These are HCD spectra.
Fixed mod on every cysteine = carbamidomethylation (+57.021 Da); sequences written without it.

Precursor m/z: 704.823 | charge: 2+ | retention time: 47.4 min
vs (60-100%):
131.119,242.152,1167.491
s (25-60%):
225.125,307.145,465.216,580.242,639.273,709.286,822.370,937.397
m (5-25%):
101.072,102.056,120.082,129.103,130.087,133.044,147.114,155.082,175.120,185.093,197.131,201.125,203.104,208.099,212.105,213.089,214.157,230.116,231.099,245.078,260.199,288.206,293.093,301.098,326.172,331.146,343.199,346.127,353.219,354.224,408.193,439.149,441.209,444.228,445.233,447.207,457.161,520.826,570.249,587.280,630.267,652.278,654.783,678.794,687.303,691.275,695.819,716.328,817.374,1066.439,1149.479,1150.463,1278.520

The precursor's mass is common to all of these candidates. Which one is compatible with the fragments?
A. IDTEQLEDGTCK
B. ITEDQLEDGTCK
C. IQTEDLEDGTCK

C fits best. Matches (b and y ions) = 7 for A, 7 for B and 12 for C.

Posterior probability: 0.99
Annotated peaks:
- 101.072: Q immonium
- 102.056: E immonium
- 129.103: y1-H2O+
- 130.087: y1-NH3+
- 133.044: C(cam) immonium
- 147.114: y1+
- 203.104: TE-CO internal
- 212.105: QT-H2O internal
- 213.089: TE-H2O internal
- 214.157: a2+
- 225.125: b2-NH3+
- 230.116: QT internal
- 231.099: TE internal
- 242.152: b2+
- 245.078: ED internal
- 307.145: y2+
- 326.172: b3-NH3+
- 343.199: b3+
- 346.127: TED internal
- 408.193: y3+
- 447.207: y4-H2O+
- 465.216: y4+
- 570.249: b5-NH3+
- 580.242: y5+
- 639.273: y11-H2O++
- 691.275: y6-H2O+
- 695.819: precursor-H2O++
- 709.286: y6+
- 822.370: y7+
- 937.397: y8+
- 1066.439: y9+
- 1149.479: y10-H2O+
- 1150.463: y10-NH3+
- 1167.491: y10+
- 1278.520: y11-NH3+